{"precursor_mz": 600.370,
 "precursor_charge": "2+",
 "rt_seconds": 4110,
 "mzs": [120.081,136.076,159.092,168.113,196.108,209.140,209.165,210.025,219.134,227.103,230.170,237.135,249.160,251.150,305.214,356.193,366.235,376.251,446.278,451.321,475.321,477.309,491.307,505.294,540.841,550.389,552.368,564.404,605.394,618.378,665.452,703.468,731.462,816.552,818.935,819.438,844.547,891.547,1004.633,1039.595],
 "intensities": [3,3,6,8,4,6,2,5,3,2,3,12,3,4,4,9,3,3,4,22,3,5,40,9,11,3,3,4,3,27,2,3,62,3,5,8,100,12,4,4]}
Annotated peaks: 219.134 = y2 +VT, 356.193 = y3 +H, 376.251 = b1 +(tmtpro)-A, 505.294 = b2 +E, 618.378 = b3 +L, 731.462 = b4 +L, 844.547 = b5 +L, 491.307 = b6 2+ +H, 540.841 = b7 2+ +V, 703.468 = a4, 816.552 = a5, 209.140 = int. HV-CO, 237.135 = int. HV, 251.150 = int. LH, 305.214 = whole tag
First choice: (tmtpro)-AELLLHVT (99%)
Modifications: a TMTpro tag on the N-terminus
Theoretical neutral mass: 1198.7246 Da
Cleavages seen: 7 of 7
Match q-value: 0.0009
Protein match: HECT domain E3 ubiquitin protein ligase 4 (Hectd4, E9Q2E4)
Residues: 1479-1486
Species: Mus musculus
Neutral mass: 1198.725 Da
Cleavage: one end was not made by the enzyme
Residues the ladder does not order: none

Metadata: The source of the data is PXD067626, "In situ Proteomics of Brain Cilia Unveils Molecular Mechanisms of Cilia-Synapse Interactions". Taxon: Mus musculus. The sample: extract: streptavidin-enriched biotinylated proteins; fraction: fraction 6. The peptides come from proteins digested with trypsin. The technique used to fragment the peptides was HCD.